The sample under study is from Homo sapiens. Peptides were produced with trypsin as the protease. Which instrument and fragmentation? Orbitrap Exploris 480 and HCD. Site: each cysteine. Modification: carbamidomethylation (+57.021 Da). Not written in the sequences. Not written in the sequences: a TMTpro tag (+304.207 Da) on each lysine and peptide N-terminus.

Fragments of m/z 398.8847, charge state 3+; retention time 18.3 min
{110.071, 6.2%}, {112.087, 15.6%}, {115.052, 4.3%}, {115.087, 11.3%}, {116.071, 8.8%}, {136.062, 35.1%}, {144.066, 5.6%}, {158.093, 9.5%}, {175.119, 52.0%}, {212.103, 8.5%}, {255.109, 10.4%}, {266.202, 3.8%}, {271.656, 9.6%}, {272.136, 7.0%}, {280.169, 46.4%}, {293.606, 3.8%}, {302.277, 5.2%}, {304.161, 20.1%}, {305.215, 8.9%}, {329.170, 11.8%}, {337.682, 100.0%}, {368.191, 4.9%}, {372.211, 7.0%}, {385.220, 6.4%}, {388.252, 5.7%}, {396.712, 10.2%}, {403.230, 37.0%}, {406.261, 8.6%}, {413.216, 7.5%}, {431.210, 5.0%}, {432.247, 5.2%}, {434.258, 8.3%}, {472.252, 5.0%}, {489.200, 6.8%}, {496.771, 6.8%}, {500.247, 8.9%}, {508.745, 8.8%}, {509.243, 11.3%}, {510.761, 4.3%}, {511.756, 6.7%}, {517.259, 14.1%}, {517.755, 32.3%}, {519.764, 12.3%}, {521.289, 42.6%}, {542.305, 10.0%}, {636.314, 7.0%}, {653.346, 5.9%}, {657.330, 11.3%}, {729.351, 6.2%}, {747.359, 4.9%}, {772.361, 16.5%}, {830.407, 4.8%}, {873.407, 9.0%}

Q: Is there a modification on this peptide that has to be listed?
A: No, there is none to report.

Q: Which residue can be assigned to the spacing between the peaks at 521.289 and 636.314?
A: The distance between the peaks is 115.025, which fits the residue mass of aspartate (D), 115.027.

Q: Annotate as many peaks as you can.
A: [(112.087, "immonium R-NH3"), (158.093, "y1-NH3+"), (175.119, "y1+"), (271.656, "y4-NH3++"), (272.136, "int. DR"), (280.169, "y4++"), (304.161, "y2+"), (305.215, "tag ion"), (329.170, "y5-NH3++"), (337.682, "y5++"), (385.220, "y3-H2O+"), (396.712, "b4++"), (403.230, "y3+"), (406.261, "b1+"), (500.247, "int. DRVE"), (521.289, "b2+"), (542.305, "y4-NH3+"), (636.314, "b3+"), (657.330, "y5-NH3+"), (772.361, "y6-NH3+")]

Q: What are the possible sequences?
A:
* TDDRVER [99%]